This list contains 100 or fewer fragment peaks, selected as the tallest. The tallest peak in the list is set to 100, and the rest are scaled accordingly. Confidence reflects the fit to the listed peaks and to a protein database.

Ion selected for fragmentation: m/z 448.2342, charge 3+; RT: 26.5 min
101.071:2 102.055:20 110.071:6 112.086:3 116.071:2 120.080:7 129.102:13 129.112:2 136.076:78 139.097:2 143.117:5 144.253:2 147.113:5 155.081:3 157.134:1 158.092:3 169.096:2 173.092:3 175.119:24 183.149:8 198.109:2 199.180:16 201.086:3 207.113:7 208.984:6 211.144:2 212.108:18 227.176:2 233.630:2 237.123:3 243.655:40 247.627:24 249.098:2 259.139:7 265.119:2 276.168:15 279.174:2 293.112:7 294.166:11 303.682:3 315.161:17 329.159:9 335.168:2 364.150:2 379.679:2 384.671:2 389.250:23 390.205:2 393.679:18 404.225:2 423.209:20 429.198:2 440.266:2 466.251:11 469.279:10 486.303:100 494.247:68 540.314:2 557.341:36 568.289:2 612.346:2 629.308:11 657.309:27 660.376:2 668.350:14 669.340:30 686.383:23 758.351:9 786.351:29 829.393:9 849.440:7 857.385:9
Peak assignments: 102.055 = Imm-E; 110.071 = Imm-H; 112.086 = Imm-R-NH3; 129.112 = a1; 136.076 = Imm-Y; 158.092 = y1-NH3; 169.096 = AP internal; 173.092 = EA-CO internal; 175.119 = y1; 183.149 = PL-CO internal; 201.086 = EA internal; 211.144 = PL internal; 212.108 = b3++; 243.655 = y4++; 247.627 = b4++; 259.139 = y2-NH3; 265.119 = YE-CO internal; 276.168 = y2; 279.174 = y5++; 293.112 = YE internal; 294.166 = b2; 329.159 = b5++; 364.150 = EAY internal; 384.671 = b6-H2O++; 389.250 = y3; 393.679 = b6++; 423.209 = b3; 429.198 = b7++; 466.251 = a4; 469.279 = y4-NH3; 486.303 = y4; 494.247 = b4; 540.314 = y5-NH3; 557.341 = y5; 657.309 = b5; 686.383 = y6; 786.351 = b6; 829.393 = a7; 849.440 = y7; 857.385 = b7
Peptide call: RHEAYEAPLTR (99%)
PTMs: none
Elemental formula: C58H91N19O18
Precursor mass error: +1.4 ppm
Share of listed intensity explained: 79%
Backbone bonds with an ion: 9 of 10
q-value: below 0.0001
Measured neutral mass: 1341.681 Da

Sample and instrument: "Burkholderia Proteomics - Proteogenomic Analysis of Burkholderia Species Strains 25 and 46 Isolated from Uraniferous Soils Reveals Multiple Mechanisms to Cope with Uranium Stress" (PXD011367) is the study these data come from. Sample: Burkholderia sp. H5.7(2011). Sample details: strain: SRS-46; genome: SAMN08567954; material: cells; treatment: uranyl nitrate; dose: 1000 µM uranium; time: 1 day; medium: 4 M medium with 0.04% yeast extract. Enzyme used for proteolysis: trypsin. Instrument used: Q Exactive.